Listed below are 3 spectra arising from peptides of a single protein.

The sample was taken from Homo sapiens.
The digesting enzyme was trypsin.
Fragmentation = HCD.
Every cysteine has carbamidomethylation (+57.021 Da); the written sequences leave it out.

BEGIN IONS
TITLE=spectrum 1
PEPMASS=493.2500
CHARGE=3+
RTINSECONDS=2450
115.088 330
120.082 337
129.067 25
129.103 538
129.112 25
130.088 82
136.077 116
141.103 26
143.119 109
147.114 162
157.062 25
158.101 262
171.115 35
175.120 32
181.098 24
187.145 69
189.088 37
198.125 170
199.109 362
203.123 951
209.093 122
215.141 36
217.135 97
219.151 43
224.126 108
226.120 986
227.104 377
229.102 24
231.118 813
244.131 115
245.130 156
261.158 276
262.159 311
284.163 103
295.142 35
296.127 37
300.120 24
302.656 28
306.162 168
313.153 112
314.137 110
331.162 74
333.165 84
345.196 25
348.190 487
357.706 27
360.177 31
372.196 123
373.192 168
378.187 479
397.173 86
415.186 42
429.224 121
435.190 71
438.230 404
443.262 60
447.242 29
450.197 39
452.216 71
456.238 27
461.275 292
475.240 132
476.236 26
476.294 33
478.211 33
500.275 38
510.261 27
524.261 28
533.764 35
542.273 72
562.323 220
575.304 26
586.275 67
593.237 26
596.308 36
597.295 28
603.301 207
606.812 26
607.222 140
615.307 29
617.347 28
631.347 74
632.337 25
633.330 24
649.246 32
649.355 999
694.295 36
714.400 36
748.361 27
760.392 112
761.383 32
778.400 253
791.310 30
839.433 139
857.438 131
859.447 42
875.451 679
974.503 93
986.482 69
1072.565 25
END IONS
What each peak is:
* 649.355 = y6+
* 226.120 = int PQ
* 203.123 = a2+
* 231.118 = b2+
* 875.451 = y8+
* 129.103 = y1-H2O+
* 348.190 = y3+
* 378.187 = b3+
* 438.230 = y8++
* 227.104 = int PE
* 199.109 = int PE-CO
* 120.082 = imm F
* 461.275 = y4+
* 261.158 = y2+
* 778.400 = y7+
* 562.323 = y5+
* 603.301 = b5+
* 198.125 = int PQ-CO
* 373.192 = int FPQ
* 147.114 = y1+
* 245.130 = int FP
* 475.240 = b4+
* 857.438 = y8-H2O+
* 209.093 = int PE-H2O
* 429.224 = y8-H2O++
* 244.131 = y2-NH3+
* 760.392 = y7-H2O+
* 314.137 = int PES
* 217.135 = int FP-CO
* 130.088 = y1-NH3+
* 331.162 = y3-NH3+
* 631.347 = y6-H2O+
* 542.273 = y10-NH3++
* 452.216 = int PQPE
* 187.145 = int TL-CO
* 986.482 = y9-NH3+
* 586.275 = b5-NH3+
* 443.262 = y4-H2O+
* 415.186 = int PEST
* 296.127 = int PES-H2O
* 189.088 = int ST
* 215.141 = int TL
* 360.177 = b3-H2O+
* 447.242 = a4+
* 575.304 = a5+
First choice: MVFPQPESTLSNK, probability 0.90

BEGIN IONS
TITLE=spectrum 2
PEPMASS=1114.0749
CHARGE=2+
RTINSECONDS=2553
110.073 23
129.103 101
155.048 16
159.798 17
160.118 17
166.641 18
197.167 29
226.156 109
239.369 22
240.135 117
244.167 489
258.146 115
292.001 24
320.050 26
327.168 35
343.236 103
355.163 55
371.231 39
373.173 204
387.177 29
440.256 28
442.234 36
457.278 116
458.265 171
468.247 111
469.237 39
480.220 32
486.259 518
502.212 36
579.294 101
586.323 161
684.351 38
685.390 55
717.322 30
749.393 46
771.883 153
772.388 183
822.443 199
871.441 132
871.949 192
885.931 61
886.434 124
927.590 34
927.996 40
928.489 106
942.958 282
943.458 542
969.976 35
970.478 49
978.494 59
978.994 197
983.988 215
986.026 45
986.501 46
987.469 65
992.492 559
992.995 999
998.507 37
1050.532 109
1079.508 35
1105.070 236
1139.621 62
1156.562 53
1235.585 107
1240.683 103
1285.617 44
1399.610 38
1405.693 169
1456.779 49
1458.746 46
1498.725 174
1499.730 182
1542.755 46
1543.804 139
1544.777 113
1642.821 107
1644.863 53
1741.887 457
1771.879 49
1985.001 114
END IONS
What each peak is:
* 992.995 = b18++ 13C
* 992.492 = b18++
* 943.458 = b17++ 13C
* 486.259 = b4+
* 244.167 = y2+
* 1741.887 = y16+
* 942.958 = b17++
* 1105.070 = parent-H2O++
* 983.988 = b18-NH3++
* 373.173 = b3+
* 871.949 = y16++ 13C
* 772.388 = y14++
* 458.265 = a4+
* 1405.693 = b13+
* 586.323 = y5+
* 771.883 = b14++
* 871.441 = y16++
* 886.434 = b16++ 13C
* 240.135 = b2-H2O+
* 457.278 = y4+
* 258.146 = b2+
* 468.247 = b4-H2O+
* 226.156 = y2-H2O+
* 1235.585 = b11+
* 1240.683 = y11+
* 343.236 = y3+
* 129.103 = y1-H2O+
* 987.469 = b9+
* 1139.621 = y10+
* 885.931 = b16++
* 355.163 = b3-H2O+
* 685.390 = y6+
* 1542.755 = b14+
* 927.996 = y17++
* 469.237 = b4-NH3+
* 442.234 = int VENV
* 480.220 = int HVEN
* 440.256 = y4-NH3+
* 110.073 = imm H
First choice: KEDLPTSSETFGLHVENVPK, probability 0.99

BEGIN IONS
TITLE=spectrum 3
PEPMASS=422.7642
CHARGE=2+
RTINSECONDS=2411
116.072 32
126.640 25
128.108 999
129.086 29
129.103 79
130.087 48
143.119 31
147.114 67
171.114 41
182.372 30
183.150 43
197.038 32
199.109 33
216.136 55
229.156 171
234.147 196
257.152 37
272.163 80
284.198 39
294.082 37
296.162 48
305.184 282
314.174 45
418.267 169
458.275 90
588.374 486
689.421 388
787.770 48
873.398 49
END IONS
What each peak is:
* 128.108 = a1+
* 588.374 = y6+
* 689.421 = y7+
* 305.184 = y3+
* 234.147 = y2+
* 229.156 = a2+
* 418.267 = y4+
* 272.163 = int TGL
* 129.103 = y1-H2O+
* 147.114 = y1+
* 216.136 = y2-H2O+
* 130.087 = y1-NH3+
* 296.162 = b3-H2O+
* 314.174 = b3+
* 171.114 = int GL
* 284.198 = int GLL
* 257.152 = b2+
* 143.119 = int GL-CO
First choice: [Acetyl]-ITGLLASK, probability 0.99

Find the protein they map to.
PHD finger protein 20-like protein 1 (PHF20L1, A8MW92).

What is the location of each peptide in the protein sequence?
KEDLPTSSETFGLHVENVPK (230-249), MVFPQPESTLSNK (250-262), ITGLLASK (281-288).

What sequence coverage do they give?
Of 1017 residues, they cover 41 (4%).